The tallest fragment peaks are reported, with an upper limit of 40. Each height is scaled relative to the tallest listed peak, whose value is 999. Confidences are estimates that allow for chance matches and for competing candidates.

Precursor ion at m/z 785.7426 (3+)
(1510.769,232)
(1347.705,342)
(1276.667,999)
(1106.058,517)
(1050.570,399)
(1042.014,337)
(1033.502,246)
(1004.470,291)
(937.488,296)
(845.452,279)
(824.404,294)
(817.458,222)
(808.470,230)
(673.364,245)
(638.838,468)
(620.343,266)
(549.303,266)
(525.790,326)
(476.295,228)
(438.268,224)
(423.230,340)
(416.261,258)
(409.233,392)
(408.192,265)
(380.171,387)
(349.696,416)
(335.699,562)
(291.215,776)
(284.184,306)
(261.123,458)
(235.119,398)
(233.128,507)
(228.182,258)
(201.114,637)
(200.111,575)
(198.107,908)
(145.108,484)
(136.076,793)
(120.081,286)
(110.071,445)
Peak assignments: no assignments
Peptide candidates: no peptide assigned
Precursor neutral mass: 2354.206 Da

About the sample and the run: Sample source (organism): Mus musculus. Conditions of this sample: material: sperm; itraq mix: Cmtm4 knockout and wild type. Proteolysis: trypsin. Acquisition instrument: Q Exactive.